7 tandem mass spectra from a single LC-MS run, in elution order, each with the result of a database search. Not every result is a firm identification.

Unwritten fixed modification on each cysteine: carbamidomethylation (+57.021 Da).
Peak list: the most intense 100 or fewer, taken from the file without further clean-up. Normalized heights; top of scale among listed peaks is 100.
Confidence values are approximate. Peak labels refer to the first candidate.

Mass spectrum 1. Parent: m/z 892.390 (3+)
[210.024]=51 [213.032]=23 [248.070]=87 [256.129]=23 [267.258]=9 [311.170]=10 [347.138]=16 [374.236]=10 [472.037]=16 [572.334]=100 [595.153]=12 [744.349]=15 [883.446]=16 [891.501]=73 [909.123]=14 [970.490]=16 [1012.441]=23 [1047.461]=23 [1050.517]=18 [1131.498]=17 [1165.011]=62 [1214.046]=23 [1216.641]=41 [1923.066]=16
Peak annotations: 248.070 [b2] | 347.138 [b3] | 572.334 [y5] | 970.490 [y9] | 1047.461 [y18++] | 1214.046 [y21++]
Proposed peptides:
  SCVSFANCFETLQCGPEDPAEKK at M+1 (possible, 40%)
  SCVSFAN[+0.9840]CFETLQCGPEDPAEKK (unlikely, 15%)
  another sequence or form (possible, 45%)
Either deamidation, or the instrument picked a heavier isotope.

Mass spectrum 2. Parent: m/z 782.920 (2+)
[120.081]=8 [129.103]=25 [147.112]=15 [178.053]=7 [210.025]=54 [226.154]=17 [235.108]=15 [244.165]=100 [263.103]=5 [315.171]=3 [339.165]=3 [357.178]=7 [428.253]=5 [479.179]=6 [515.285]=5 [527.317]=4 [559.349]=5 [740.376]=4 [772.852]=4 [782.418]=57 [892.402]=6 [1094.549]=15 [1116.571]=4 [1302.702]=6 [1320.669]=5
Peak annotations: 120.081 [immonium F] | 129.103 [y1-H2O] | 147.112 [y1] | 226.154 [y2-H2O] | 235.108 [a2] | 244.165 [y2] | 263.103 [b2] | 479.179 [b4] | 559.349 [y5] | 782.418 [parent++] | 892.402 [b8] | 1320.669 [b12]
Proposed peptides:
  DFDTADKVLTTIPK at M+1 (probable, 90%)

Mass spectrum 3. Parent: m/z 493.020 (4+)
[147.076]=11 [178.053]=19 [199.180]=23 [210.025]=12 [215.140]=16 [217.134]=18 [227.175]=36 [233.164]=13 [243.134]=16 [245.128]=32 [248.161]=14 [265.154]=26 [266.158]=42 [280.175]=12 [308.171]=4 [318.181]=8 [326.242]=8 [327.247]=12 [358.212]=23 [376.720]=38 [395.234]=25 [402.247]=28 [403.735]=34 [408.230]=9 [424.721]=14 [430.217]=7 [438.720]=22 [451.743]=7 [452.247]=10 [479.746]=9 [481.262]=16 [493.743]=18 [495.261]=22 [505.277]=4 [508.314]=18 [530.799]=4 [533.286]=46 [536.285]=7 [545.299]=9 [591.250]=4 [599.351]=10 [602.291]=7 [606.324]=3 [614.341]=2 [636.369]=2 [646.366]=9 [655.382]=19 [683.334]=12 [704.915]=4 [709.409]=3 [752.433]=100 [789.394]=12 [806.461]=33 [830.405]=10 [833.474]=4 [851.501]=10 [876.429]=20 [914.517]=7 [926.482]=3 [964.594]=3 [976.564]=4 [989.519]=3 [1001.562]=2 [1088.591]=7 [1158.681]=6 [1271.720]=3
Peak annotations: 248.161 [y2] | 308.171 [int(HLG)] | 358.212 [int(PFI)] | 376.720 [y6++] | 395.234 [y3] | 408.230 [int(FIF)] | 508.314 [y4] | 636.369 [y11++] | 655.382 [y5] | 704.915 [y12++] | 752.433 [y6] | 833.474 [y15++] | 851.501 [y7] | 964.594 [y8] | 1158.681 [y10]
Proposed peptides:
  GASSGSLHLGHLVPFIFTK at M+1 (confident, 99%)

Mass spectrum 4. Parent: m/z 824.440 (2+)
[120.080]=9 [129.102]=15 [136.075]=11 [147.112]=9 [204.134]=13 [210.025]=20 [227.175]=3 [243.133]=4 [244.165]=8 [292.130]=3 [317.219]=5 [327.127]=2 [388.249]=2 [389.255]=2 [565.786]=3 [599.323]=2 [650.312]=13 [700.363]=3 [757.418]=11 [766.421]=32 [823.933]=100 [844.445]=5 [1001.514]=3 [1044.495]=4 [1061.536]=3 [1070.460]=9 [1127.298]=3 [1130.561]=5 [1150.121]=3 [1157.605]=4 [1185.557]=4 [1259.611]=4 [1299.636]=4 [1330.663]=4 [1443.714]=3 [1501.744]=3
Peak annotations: 129.102 [y1-H2O] | 147.112 [y1] | 204.134 [y2] | 243.133 [int(LE)] | 317.219 [y3] | 388.249 [y4] | 565.786 [b10++] | 700.363 [b6] | 757.418 [y14-H2O++] | 766.421 [y14++] | 823.933 [parent++] | 1001.514 [b9] | 1130.561 [b10] | 1157.605 [y11-H2O] | 1259.611 [b11] | 1330.663 [b12] | 1443.714 [b13]
Proposed peptides:
  DIRSDISTLEEALGK at M+1 (confident, 99%)

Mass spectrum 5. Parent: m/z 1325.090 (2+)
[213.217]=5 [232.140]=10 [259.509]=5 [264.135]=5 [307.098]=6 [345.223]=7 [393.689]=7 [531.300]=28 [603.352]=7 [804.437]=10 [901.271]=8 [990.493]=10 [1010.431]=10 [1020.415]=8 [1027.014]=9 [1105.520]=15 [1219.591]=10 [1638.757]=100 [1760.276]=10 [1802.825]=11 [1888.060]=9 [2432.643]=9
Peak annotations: 232.140 [y2] | 345.223 [y3] | 531.300 [y4] | 804.437 [y7] | 990.493 [y9] | 1010.431 [b9] | 1105.520 [y10] | 1638.757 [y14]
Proposed peptides:
  MSTDALNNYPCYIDDATTAWLGR at M+1 (likely, 80%)
  MSTDALN[+0.9840]NYPCYIDDATTAWLGR (unlikely, 5%)
  another sequence or form (unlikely, 15%)
Either deamidation, or the instrument picked a heavier isotope.

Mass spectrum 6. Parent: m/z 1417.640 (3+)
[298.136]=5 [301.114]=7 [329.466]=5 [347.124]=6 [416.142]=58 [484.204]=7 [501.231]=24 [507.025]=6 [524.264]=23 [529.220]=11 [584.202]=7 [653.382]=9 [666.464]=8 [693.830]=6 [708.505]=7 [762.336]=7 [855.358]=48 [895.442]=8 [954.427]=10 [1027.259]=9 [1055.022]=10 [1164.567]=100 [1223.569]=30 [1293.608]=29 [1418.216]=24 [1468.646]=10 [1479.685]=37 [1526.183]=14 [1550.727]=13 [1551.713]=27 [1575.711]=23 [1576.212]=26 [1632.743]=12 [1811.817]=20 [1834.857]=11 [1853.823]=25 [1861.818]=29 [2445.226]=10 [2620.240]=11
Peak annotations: 301.114 [b3] | 416.142 [b4] | 501.231 [a5] | 524.264 [y3] | 529.220 [b5] | 855.358 [y6] | 954.427 [y7] | 1164.567 [y9] | 1293.608 [y10] | 1468.646 [y24++] | 1479.685 [y11] | 1550.727 [y12] | 1575.711 [y26++] | 1576.212 [y26++ isotope] | 1834.857 [y15] | 1861.818 [y32++]
Proposed peptides:
  DANDITN[+0.9840]GGEITLCDTDPNHYVGNIAWEPLVSEDYWR (possible, 55%)
  DANDITNGGEITLCDTDPN[+0.9840]HYVGNIAWEPLVSEDYWR (unlikely, 25%)
  DANDITNGGEITLCDTDPNHYVGNIAWEPLVSEDYWR at M+1 (unlikely, 5%)
  another sequence or form (unlikely, 15%)
Either deamidation, or the instrument picked a heavier isotope.

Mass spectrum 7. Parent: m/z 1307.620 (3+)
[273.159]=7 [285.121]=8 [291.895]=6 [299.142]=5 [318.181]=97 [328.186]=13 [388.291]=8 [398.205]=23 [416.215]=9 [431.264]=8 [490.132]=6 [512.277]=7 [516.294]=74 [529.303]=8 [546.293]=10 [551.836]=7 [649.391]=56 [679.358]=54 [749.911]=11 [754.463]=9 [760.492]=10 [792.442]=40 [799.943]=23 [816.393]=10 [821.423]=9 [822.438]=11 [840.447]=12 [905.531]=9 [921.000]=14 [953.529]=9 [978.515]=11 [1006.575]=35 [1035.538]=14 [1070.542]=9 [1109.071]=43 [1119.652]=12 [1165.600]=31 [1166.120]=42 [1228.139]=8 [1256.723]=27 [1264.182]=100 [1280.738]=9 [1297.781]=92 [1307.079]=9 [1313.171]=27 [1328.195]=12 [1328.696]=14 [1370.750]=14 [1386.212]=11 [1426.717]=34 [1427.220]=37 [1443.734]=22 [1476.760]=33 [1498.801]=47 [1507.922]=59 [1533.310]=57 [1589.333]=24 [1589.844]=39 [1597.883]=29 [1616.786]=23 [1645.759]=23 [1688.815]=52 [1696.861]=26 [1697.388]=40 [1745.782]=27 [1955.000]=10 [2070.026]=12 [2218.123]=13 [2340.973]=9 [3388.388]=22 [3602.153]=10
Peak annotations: -
Proposed peptides: no confident match

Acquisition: Species sampled: Caenorhabditis elegans. The study asks whether mild iron depletion, through frataxin silencing or the iron chelator bipyridine, protects C. elegans against hypoxia-, age- and proteotoxicity-induced neuromuscular decline, possibly by counteracting ferroptosis. Proteomics of worm lysates was used to examine the mechanism. Sample details: material: whole worms; extract: tryptic digest of worm lysate. Proteins were digested with trypsin. The spectra were recorded on Q Exactive.